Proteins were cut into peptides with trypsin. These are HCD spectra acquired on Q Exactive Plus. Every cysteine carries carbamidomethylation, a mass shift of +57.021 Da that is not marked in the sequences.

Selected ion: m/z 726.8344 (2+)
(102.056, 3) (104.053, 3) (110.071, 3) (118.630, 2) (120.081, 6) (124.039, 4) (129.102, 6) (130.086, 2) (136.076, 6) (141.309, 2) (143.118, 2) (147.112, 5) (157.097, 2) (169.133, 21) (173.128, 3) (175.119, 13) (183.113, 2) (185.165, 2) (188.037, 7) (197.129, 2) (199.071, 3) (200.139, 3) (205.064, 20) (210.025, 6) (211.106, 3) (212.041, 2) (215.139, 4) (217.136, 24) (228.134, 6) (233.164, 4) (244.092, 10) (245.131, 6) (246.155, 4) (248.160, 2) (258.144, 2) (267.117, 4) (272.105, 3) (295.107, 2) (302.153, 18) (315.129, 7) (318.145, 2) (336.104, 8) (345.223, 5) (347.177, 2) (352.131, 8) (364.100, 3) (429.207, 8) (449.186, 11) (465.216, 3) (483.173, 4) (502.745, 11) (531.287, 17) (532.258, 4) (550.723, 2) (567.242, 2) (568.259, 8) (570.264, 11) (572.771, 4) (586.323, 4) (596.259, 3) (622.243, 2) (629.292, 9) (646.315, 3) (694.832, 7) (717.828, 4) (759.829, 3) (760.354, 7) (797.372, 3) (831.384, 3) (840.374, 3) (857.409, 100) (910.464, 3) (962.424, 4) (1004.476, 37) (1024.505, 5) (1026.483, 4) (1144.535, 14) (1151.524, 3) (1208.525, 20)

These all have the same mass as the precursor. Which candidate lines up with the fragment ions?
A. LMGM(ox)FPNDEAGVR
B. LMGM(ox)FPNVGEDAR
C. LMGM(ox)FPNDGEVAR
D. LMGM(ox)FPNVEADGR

Choice C (LMGM(ox)FPNDGEVAR). Count of matched b and y ions: 14 for A, 14 for B, 16 for C and 13 for D.

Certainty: secure, 99%
Labelled peaks:
- immonium E, 102.056
- immonium M, 104.053
- immonium F, 120.081
- y1+, 175.119
- internal GM(ox), 205.064
- a2+, 217.136
- b2+, 245.131
- y2+, 246.155
- b3+, 302.153
- internal MGM(ox), 336.104
- y3+, 345.223
- internal GM(ox)F, 352.131
- y8++, 429.207
- b4+, 449.186
- internal MGM(ox)F, 483.173
- y9++, 502.745
- y5+, 531.287
- b5-CH4SO+, 532.258
- a5+, 568.259
- b5+, 596.259
- y6-NH3+, 629.292
- y6+, 646.315
- prec-CH4SO++, 694.832
- prec-H2O++, 717.828
- y7+, 760.354
- y8-NH3+, 840.374
- y8+, 857.409
- y9+, 1004.476
- y11-CH4SO+, 1144.535
- y10+, 1151.524
- y11+, 1208.525